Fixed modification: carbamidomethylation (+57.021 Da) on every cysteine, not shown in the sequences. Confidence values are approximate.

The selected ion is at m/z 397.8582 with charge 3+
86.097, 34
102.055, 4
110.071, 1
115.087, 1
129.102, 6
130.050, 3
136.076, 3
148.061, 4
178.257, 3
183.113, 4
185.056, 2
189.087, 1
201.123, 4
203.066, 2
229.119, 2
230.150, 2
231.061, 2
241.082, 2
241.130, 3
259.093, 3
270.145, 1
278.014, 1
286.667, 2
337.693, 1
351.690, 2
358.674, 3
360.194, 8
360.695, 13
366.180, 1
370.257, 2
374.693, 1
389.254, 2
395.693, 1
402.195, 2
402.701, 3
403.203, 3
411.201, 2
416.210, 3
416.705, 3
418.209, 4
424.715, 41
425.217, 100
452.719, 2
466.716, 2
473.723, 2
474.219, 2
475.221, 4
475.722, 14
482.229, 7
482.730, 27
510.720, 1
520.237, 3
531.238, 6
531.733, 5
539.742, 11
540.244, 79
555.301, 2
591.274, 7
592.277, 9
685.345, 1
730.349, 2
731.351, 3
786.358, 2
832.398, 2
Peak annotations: 148.06 [y1], 520.24 [y4], 591.27 [y5], 424.72 [y7^2], 482.23 [y8^2], 539.74 [y9^2], 229.12 [b2], 130.05 [y1-18], 259.09 [y2-18], 730.35 [y6-17], 201.12 [a2], 86.10 [immonium L/I], 102.06 [immonium E]
Peptide candidates:
#1 LDDTRASREE (prob. 0.99)
Mods: none | Formula: C46H78N16O21 | Monoisotopic mass: 1190.5527 Da | Mass error: +0.0 ppm | Explained intensity: 26% | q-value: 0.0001 | Protein: Myosin-9 (MYH9, P35579) | Species: Homo sapiens | Observed mass: 1190.553 Da | Stretches of unproven order: T4-R5, S7-E9

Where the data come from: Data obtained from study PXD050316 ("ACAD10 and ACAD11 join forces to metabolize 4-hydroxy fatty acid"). The specimen is from Homo sapiens. Experimental condition: material: cell lysate affinity pull-down; extract: anti-HA pull-down. The sample was digested using Glu-C. Mass spectrometer: Orbitrap Fusion Lumos. Fragmentation method: HCD.